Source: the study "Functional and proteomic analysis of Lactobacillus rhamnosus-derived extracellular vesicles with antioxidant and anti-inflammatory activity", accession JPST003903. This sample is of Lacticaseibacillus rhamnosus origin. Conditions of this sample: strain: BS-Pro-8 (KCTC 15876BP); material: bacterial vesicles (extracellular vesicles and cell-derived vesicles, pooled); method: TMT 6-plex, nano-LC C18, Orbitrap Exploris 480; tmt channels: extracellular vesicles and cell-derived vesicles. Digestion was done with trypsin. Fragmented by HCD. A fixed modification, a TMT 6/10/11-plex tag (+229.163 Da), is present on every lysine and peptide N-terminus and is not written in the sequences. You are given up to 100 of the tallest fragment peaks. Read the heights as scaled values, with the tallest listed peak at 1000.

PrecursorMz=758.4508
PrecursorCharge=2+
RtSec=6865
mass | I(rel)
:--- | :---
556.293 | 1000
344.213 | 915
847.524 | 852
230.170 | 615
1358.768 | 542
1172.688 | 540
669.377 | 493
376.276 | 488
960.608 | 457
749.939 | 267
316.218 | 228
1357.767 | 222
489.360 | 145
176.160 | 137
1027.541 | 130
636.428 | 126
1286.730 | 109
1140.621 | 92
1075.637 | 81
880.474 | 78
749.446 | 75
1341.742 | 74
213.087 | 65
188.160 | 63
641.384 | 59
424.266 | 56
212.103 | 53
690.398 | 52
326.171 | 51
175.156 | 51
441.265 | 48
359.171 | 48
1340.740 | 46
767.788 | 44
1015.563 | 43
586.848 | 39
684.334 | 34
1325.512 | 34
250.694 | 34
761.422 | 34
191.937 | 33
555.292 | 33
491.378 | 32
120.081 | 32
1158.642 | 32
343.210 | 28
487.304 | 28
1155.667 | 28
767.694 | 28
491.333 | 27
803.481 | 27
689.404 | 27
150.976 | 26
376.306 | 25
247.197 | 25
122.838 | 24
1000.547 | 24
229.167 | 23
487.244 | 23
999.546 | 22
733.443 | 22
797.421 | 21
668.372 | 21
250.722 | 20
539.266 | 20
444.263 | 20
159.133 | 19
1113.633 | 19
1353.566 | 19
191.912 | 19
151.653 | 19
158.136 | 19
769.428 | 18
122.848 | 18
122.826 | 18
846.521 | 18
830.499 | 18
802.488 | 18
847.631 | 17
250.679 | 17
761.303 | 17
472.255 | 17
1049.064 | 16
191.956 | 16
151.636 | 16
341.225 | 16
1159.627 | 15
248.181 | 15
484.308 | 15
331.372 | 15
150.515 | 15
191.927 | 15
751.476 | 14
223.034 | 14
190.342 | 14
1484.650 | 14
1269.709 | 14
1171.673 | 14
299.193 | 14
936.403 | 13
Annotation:
376.276 y1 +K
489.360 y2 +I
636.428 y3 +F
847.524 y5 +PN
424.266 y5^2+
960.608 y6 +L
1075.637 y7 +D
1172.688 y8 +P
586.848 y8^2+
344.213 b1 +N
441.265 b2 +P
556.293 b3 +D
669.377 b4 +L
880.474 b6 +PN
1027.541 b7 +F
1140.621 b8 +I
733.443 y4-NH3
830.499 y5-NH3
1155.667 y8-NH3
539.266 b3-NH3
316.218 a1
641.384 a4
999.546 a7
749.446 prec-H2O^2+
749.939 prec-NH3^2+
212.103 internal PN
213.087 internal PD
326.171 internal PDL
359.171 internal PNF
472.255 internal LPNF
684.334 internal PDLPNF
120.081 immonium F
230.170 intact tag
1000.547 a7 isotope
Interpretation: NPDLPNFIK
Assignment confidence: 99%
Chemical formula: C65[13C]8H116N14[15N]2O18
Theoretical neutral mass: 1514.8863 Da
Share of listed intensity explained: 74%